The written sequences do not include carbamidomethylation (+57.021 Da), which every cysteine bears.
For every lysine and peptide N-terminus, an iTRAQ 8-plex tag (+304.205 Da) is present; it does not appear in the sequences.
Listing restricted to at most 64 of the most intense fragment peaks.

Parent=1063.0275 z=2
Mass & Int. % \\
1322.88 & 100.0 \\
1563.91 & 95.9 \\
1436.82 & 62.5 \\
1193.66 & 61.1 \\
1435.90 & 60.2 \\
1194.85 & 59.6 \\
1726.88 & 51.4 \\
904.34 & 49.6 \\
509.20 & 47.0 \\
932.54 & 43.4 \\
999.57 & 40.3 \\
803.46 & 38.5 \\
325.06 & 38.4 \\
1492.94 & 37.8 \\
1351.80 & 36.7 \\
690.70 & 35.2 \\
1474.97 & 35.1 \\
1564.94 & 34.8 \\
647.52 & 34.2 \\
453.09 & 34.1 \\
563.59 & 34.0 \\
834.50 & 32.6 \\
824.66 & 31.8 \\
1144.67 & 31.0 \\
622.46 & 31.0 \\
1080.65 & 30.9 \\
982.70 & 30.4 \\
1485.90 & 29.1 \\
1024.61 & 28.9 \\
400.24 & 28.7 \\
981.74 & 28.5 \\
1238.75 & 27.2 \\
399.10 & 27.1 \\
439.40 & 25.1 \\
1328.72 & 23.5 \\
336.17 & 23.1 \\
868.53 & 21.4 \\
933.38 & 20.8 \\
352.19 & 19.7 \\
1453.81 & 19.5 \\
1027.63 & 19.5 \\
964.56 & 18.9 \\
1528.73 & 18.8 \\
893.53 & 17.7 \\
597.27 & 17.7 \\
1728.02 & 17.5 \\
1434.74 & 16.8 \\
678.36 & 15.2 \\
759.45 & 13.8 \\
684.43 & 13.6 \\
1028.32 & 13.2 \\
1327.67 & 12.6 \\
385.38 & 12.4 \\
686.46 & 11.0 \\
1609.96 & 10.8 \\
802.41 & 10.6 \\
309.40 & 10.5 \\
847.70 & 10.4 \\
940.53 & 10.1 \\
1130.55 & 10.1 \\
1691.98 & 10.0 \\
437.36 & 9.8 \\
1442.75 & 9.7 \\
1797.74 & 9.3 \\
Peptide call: EYSPSLVLELGAYCGY (prob. 99%)
Modifications: only the fixed ones
Elemental formula: C90[13C]7H145N20[15N]O30S
Error: +0.6 ppm
Matched intensity: 42%
Backbone bonds with an ion: 12 of 15
Protein: Catechol O-methyltransferase (Comt, P22734)
Peptide ends: one end was not made by the enzyme
Explained peaks: [(399.10, "y3+"), (684.43, "b3+"), (803.46, "y7+"), (868.53, "b5+"), (932.54, "y8+"), (933.38, "y8+ 13C"), (964.56, "b6-NH3+"), (981.74, "b6+"), (1027.63, "y9-H2O+"), (1080.65, "b7+"), (1144.67, "y10+"), (1193.66, "b8+"), (1322.88, "b9+"), (1435.90, "b10+"), (1436.82, "b10+ 13C"), (1492.94, "b11+"), (1528.73, "y14+"), (1563.91, "b12+"), (1564.94, "b12+ 13C"), (1691.98, "y15+")]

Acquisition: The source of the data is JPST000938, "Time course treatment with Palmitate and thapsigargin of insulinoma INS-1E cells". Species of origin: Rattus rattus. Experimental condition: material: INS-1E insulinoma cells; strain: INS-1E. The proteins were cleaved with trypsin. Instrument: LTQ Orbitrap Velos (fragmentation by CID). Expect fragment mass errors of up to 0.5 m/z.